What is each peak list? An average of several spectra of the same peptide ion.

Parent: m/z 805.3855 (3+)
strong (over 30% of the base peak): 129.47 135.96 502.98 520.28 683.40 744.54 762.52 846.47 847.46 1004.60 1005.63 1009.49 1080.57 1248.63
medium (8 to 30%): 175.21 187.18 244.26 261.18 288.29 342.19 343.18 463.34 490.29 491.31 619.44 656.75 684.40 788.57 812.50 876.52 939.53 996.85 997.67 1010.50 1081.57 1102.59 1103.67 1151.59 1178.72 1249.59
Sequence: VKPPPPQVC[+57.0215]YPAAYYYGGAC[+57.0215]R 0.99
Modified residues: carbamidomethylation on C9 and carbamidomethylation on C20
Formula: C111H160N28O29S2
Theoretical neutral mass: 2413.1347 Da
Explained intensity: 48%
Residues whose order the peaks leave open: V1-Q7, V8-Y10, G18-C20
Peak identities: 175.21: y1; 342.19: y6²⁺; 463.34: y4; 520.28: y5; 683.40: y6; 684.40: y6 M+1; 744.54: b7; 846.47: y7; 847.46: y7 M+1; 996.85: y17²⁺ or b18-NH3²⁺; 1009.49: y8; 1010.50: y8 M+1; 1080.57: y9; 1081.57: y9 M+1; 1151.59: y10; 1248.63: y11; 1249.59: y11 M+1

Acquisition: This sample is of Zea mays origin. Spectra were acquired by HCD fragmentation. Expect fragment mass errors of up to 0.5 m/z.